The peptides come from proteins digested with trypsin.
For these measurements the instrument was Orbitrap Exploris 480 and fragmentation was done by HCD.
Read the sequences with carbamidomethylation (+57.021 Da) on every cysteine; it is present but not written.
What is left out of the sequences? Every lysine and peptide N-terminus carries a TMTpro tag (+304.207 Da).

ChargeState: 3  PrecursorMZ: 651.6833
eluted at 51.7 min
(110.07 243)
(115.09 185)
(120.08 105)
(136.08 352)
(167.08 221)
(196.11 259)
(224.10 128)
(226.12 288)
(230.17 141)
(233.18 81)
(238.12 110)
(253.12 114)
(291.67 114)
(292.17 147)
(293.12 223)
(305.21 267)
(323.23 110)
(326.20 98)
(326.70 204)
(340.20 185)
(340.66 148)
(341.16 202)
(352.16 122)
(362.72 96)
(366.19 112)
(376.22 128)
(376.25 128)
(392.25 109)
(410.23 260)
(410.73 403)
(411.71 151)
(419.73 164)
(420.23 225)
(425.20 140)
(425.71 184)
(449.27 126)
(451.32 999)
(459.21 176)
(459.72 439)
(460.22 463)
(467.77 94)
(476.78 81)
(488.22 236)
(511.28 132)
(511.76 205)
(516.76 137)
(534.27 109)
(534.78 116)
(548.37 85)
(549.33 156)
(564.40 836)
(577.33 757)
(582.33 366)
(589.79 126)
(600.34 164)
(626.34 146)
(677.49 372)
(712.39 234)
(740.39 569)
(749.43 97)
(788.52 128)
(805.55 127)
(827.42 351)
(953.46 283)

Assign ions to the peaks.
451.32 -> y1 +K; 564.40 -> y2 +L; 677.49 -> y3 +L; 805.55 -> y4 +Q; 392.25 -> b1 +S; 449.27 -> b2 +G; 577.33 -> b3 +Q; 740.39 -> b4 +Y; 827.42 -> b5 +S; 788.52 -> y4-NH3; 953.46 -> b7-H3PO4; 549.33 -> a3; 712.39 -> a4; 136.08 -> immonium Y; 305.21 -> cleaved tag

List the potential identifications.
SGQYSGS[+79.9663]PQLLK
Posterior probability: 98%
Runners-up: none found

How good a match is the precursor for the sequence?
The error is +0.8 ppm relative to the theoretical m/z of 651.6828.